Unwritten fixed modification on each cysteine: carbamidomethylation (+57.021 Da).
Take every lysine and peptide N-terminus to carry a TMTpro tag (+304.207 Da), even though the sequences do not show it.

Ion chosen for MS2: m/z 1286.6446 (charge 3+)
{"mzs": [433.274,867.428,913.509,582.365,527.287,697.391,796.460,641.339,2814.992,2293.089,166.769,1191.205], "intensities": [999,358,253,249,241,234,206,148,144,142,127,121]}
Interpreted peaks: 582.365 = y2 +MK, 697.391 = y3 +D, 796.460 = y4 +V, 433.274 = b1 +Q, 913.509 = b6
Candidate: QPPSAQTGLDVQVVSAAGDSGTMSQDTEVDMK (0.60)
Precursor neutral mass: 3856.912 Da

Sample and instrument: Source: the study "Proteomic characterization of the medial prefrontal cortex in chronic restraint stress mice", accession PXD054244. Sample from Mus musculus. Sample conditions: material: medial prefrontal cortex. Digest: trypsin. The spectra were recorded on Orbitrap Fusion Lumos.